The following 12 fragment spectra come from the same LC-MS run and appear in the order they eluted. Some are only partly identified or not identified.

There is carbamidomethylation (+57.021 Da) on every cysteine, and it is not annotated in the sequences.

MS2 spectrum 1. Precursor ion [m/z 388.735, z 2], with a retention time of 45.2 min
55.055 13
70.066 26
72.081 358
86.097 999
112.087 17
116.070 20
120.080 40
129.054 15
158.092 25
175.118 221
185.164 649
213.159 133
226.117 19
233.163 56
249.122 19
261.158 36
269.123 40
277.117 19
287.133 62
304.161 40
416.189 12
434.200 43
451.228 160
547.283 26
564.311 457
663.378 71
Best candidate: unassigned
Neutral mass: 775.455 Da

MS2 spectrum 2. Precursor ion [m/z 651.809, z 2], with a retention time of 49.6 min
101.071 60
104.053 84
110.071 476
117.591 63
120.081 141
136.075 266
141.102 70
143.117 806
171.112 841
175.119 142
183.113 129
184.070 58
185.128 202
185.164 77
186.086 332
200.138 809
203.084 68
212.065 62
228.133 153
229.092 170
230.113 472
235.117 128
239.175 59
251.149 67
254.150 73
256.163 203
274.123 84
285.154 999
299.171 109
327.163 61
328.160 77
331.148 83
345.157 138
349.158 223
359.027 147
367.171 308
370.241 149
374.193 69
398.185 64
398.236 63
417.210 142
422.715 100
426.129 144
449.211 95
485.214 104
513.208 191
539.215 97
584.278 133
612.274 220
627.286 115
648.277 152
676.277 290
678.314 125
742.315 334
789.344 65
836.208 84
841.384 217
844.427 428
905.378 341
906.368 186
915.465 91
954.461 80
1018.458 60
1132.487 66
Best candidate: no confident match
Neutral mass: 1301.603 Da

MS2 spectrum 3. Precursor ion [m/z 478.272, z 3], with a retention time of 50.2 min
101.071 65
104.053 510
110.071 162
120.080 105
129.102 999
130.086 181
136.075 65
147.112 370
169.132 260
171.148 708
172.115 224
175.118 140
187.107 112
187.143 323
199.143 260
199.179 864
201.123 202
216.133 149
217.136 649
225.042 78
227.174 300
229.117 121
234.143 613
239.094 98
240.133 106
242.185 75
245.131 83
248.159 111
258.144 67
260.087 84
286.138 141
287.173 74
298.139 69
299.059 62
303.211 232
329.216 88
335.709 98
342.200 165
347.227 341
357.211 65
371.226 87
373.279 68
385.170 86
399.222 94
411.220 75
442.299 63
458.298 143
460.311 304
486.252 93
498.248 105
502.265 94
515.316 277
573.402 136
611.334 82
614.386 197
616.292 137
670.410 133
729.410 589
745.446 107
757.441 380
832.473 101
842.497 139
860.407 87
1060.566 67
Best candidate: MIKEVSGDILLSK (confidence 0.99)
Theoretical neutral mass: 1431.8007 Da
Neutral mass: 1431.794 Da
Fragment assignments:
y1+	147.112
y2+	234.143
y3+	347.227
y4+	460.311
y5+	573.402
y7+	745.446
y8+	832.473
b2+	245.131
b4+	502.265
b8+	860.407
y1-H2O+	129.102
y1-NH3+	130.086
y2-H2O+	216.133
y3-H2O+	329.216
y4-H2O+	442.299
y6-H2O+	670.410
y6-H2O++	335.709
a2+	217.136
int. SGD	260.087
int. GDI	286.138
int. KEV	357.211
int. IKE	371.226
int. GDIL	399.222
immonium M	104.053
Looks chimeric with: LLDVGPLTK, 2+, precursor 478.29. Ions: b2+ 227.174, y2+ 248.159, b3+ 342.200, y4+ 458.298, y5+ 515.316, y6+ 614.386, y7+ 729.410, y8+ 842.497

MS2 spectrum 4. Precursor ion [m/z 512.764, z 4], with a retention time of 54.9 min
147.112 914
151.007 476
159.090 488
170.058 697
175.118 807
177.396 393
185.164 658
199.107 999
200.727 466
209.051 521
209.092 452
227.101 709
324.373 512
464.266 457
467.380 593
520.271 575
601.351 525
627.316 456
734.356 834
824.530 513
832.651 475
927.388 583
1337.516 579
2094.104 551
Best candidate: not identified
Neutral mass: 2047.027 Da

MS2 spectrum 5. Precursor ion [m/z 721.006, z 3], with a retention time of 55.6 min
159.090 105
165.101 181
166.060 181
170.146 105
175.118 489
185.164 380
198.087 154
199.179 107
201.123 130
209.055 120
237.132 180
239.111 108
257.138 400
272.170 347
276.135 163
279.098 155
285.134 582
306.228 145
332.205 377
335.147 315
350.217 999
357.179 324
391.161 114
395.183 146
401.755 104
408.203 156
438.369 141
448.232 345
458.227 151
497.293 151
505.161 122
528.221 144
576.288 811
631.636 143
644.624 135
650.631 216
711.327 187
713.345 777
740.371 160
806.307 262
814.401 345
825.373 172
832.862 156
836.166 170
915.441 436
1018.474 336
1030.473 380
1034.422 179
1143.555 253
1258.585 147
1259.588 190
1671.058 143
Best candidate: unidentified
Neutral mass: 2159.996 Da

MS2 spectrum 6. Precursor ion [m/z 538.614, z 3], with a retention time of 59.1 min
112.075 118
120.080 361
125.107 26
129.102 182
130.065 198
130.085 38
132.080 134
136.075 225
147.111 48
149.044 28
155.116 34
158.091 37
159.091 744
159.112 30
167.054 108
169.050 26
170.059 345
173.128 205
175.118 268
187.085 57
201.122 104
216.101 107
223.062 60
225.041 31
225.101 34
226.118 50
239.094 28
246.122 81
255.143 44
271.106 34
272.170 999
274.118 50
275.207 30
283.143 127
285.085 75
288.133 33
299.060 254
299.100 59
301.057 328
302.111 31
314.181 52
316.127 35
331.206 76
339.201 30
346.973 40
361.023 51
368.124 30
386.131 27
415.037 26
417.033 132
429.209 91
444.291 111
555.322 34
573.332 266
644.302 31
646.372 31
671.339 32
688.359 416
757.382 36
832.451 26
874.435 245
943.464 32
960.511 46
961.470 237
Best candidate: WESVLNKLEQDPR (confidence 0.90)
Theoretical neutral mass: 1612.8209 Da
Neutral mass: 1612.820 Da
Fragment assignments:
y1+	175.118
y2+	272.170
y5+	644.302
y6+	757.382
b2+	316.127
y1-NH3+	158.091
y2-NH3+	255.143
a2+	288.133
immonium W	159.091

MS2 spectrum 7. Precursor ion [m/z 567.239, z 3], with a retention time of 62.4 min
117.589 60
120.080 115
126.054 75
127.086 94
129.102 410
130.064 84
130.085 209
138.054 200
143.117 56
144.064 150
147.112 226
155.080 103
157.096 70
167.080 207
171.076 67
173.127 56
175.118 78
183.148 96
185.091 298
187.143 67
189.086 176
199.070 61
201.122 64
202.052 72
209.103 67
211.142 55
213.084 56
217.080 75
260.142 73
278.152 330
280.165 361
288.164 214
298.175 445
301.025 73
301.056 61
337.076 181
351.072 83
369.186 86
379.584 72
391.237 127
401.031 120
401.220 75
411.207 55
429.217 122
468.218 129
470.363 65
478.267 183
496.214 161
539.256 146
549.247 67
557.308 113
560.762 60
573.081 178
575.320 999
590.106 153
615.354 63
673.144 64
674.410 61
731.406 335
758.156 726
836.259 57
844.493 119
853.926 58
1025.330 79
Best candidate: unassigned
Neutral mass: 1698.695 Da

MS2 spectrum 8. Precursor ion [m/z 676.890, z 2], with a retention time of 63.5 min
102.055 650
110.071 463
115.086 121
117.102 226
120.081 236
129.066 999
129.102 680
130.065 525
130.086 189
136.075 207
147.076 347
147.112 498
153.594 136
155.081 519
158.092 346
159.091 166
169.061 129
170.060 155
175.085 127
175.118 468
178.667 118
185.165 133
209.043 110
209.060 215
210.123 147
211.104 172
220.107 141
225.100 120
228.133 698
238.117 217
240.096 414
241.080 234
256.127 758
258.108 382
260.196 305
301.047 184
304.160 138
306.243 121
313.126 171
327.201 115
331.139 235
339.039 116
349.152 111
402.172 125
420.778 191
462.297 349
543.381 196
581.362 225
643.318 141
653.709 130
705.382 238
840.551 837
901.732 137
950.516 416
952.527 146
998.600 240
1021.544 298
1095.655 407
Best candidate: EQPGTPSIGLIIK (confidence 0.90)
Theoretical neutral mass: 1351.7711 Da
Neutral mass: 1351.765 Da
Fragment assignments:
y1+	147.112
y2+	260.196
y5+	543.381
y8+	840.551
y8++	420.778
b2+	258.108
y1-H2O+	129.102
y1-NH3+	130.086
y9-H2O++	462.297
b2-H2O+	240.096
b2-NH3+	241.080
a1+	102.055
int. PGT-H2O	238.117
int. PGT	256.127
int. PSIGLI	581.362

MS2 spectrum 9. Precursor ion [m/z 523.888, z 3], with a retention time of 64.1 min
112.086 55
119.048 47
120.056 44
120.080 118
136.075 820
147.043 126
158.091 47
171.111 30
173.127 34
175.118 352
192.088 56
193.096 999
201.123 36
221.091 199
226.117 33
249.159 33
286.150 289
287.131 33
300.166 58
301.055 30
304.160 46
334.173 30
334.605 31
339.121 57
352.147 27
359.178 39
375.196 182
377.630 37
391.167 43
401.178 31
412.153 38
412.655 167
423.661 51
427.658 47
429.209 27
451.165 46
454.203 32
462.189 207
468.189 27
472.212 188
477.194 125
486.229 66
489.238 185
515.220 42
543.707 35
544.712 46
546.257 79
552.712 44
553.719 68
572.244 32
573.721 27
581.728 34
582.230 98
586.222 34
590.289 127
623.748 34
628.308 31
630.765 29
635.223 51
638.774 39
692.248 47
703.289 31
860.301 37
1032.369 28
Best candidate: unknown
Neutral mass: 1568.642 Da

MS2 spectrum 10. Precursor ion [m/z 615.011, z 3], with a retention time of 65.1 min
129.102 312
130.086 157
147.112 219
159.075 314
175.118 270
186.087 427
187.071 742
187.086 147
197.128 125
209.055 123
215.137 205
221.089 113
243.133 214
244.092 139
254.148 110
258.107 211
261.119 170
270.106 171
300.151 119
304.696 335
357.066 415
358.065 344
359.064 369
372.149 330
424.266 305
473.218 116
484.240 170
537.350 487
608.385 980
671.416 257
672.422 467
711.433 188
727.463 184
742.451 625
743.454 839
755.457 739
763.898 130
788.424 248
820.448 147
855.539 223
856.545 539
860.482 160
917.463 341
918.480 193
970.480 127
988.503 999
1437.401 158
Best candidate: unidentified
Neutral mass: 1842.011 Da
Some peaks fit a peptide that may have been co-isolated: RAPVIAFVAEGERELGK, 3+, precursor 614.68. Ions: y1+ 147.112, b4+ 424.266, b5+ 537.350, b6+ 608.385, b7+ 755.457, y7+ 788.424, y8+ 917.463, y9+ 988.503

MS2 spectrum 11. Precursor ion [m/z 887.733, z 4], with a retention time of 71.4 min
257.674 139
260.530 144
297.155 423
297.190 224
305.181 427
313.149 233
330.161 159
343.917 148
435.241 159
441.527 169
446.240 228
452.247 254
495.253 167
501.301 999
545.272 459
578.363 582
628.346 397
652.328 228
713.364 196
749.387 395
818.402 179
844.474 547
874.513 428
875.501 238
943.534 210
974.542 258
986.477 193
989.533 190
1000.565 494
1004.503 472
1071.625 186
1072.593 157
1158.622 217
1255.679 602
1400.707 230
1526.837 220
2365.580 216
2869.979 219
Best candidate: no reliable match
Neutral mass: 3546.903 Da

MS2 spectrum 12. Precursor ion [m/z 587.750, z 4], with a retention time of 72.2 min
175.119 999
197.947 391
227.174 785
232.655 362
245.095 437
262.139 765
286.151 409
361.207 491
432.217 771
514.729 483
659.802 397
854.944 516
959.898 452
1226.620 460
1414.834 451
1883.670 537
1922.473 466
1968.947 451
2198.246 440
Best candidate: not identified
Neutral mass: 2346.971 Da

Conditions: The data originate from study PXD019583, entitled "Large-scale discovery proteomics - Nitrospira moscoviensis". Taxon: Nitrospira moscoviensis. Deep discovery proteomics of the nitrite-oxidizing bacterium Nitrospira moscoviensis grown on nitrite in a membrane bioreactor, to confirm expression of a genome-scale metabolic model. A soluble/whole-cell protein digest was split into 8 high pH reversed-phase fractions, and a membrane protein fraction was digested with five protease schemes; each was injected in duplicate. Sample details: run type: fraction series; strain: M-1; genome: NZ_CP011801.1; material: cells; medium: NOB mineral salts medium with nitrite; setting: membrane bioreactor, steady state; extract: soluble protein fraction, high pH reversed-phase fractionated; fraction: high pH fraction 5. Enzymatic digestion was performed using trypsin. Run on Q Exactive.